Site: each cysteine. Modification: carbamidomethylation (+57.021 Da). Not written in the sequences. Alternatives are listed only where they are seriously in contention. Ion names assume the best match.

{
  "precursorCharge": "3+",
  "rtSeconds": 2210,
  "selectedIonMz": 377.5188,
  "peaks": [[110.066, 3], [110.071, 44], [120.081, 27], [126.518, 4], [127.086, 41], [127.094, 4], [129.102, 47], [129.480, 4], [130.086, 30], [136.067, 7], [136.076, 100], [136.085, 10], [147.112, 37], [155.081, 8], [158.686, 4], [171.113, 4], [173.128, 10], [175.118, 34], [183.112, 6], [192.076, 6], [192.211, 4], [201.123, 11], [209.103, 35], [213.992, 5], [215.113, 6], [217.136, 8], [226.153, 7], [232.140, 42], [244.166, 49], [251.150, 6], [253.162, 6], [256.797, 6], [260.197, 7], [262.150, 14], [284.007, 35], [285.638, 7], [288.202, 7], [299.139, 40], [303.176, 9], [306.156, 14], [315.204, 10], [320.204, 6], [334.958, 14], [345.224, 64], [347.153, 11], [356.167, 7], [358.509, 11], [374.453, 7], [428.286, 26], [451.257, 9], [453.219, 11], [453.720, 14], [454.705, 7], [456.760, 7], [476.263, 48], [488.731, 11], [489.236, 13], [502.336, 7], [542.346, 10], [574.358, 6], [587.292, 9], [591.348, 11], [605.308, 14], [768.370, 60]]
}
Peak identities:
ion	m/z
y(1) +R	175.118
y(2) +G	232.140
y(3) +L	345.224
y(4) +M	476.263
y(5) +E	605.308
y(6) +Y	768.370
y(7)^2+ +H	453.219
y(8)^2+ +A	488.731
y(9)^3+ +P	358.509
b(2) +GP	155.081
y(2)-17	215.113
y(5)-18	587.292
a(2)	127.086
internal LG	171.113
internal AH	209.103
internal PAH	306.156
Imm-H	110.071
Imm-Y	136.076
y(8)^2+ isotope	489.236
Best hit: GPAHYEMLGR
How sure: very high, 99%
Other possibilities: none in contention
Mods: none | Formula: C49H75N15O14S | Calculated mass: 1129.5339 Da | Backbone bonds with an ion: 9 of 9 | Protein match: Complement C1q-like protein 4 (C1QL4, Q86Z23) | Location: 18-27 | Species: Homo sapiens | Measured neutral mass: 1129.535 Da

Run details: Species sampled: Homo sapiens. Proteolysis: trypsin. The data were collected using HCD fragmentation.